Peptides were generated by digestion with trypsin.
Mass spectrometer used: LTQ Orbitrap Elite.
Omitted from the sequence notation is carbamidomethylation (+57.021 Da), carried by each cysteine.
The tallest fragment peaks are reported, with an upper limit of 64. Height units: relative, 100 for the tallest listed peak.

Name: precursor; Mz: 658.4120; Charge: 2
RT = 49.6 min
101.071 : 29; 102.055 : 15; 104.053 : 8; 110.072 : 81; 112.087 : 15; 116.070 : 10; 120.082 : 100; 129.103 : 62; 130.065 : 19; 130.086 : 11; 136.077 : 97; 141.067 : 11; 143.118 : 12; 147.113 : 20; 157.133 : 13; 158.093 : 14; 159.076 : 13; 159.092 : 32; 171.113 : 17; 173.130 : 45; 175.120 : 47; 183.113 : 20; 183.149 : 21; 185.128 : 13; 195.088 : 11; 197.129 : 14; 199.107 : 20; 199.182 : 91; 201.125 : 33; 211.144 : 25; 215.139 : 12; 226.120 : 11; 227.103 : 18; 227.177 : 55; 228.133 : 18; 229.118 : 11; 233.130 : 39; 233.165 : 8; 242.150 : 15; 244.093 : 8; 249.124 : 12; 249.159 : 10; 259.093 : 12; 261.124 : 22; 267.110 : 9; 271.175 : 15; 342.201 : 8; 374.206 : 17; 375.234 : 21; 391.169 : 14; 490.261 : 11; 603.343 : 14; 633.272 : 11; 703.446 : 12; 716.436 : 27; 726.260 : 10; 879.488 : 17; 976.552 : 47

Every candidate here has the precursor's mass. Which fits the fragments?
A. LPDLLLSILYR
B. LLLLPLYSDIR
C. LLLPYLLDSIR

C; LLLPYLLDSIR.

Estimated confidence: high
Assigned peaks: imm R-NH3 (112.09) | imm Y (136.08) | y1-NH3 (158.09) | y1 (175.12) | a2 (199.18) | b2 (227.18) | y2-NH3 (271.18) | int. LLD (342.20) | int. LPY (374.21) | y3 (375.23) | y4 (490.26) | y5 (603.34) | y6 (716.44) | y7 (879.49) | y8 (976.55)